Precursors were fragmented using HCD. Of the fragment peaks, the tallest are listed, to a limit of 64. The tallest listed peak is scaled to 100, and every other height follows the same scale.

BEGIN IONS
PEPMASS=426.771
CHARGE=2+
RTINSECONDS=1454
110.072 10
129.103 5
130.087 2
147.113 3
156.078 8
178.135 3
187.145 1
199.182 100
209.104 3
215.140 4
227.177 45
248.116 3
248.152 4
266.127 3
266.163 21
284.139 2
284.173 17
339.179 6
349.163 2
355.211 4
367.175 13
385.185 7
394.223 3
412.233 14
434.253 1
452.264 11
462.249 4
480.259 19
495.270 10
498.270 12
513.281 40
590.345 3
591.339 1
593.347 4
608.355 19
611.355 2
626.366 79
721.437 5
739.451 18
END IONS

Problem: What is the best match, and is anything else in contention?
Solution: ILITGAHK (confident)

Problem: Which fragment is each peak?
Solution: {"immonium H": 110.072, "y1-H2O": 129.103, "y1-NH3": 130.087, "y1": 147.113, "internal-IT-CO": 187.145, "a2": 199.182, "internal-AH": 209.104, "internal-IT": 215.140, "b2": 227.177, "internal-GAH": 266.127, "y2-H2O": 266.163, "y2": 284.173, "y3": 355.211, "internal-TGAH": 367.175, "y4-H2O": 394.223, "y4": 412.233, "y5-H2O": 495.270, "y5": 513.281, "y6-H2O": 608.355, "y6": 626.366, "y7-H2O": 721.437, "y7": 739.451}